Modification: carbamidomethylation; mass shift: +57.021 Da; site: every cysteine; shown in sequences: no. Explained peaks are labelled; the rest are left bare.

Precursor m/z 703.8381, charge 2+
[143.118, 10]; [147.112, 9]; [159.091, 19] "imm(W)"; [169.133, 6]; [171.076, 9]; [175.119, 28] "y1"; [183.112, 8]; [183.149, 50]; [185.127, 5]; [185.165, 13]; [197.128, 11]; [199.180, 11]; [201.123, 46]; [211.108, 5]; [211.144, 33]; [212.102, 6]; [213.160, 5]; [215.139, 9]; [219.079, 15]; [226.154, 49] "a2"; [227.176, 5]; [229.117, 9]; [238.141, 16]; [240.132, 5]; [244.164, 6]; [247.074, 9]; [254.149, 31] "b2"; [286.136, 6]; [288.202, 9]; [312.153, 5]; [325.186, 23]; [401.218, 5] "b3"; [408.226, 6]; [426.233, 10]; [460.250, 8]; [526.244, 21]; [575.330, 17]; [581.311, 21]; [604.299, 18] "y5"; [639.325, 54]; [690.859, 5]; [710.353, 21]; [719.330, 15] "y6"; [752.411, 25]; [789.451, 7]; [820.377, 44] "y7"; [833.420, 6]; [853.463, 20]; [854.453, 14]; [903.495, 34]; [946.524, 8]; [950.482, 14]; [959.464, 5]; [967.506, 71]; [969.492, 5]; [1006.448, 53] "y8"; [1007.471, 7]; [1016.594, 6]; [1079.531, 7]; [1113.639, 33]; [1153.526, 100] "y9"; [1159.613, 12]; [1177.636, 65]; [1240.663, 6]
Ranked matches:
1. [Delta:H(2)C(2)]-NIFWTDSNLDR (80%)
Measured neutral mass: 1405.662 Da

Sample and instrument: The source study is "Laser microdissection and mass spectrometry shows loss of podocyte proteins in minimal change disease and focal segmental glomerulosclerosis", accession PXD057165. Taxon: Homo sapiens. Sample conditions: material: kidney glomeruli (laser-microdissected, FFPE biopsy); clinical group: membranous nephropathy. For digestion, trypsin was used. Instrument | Q Exactive.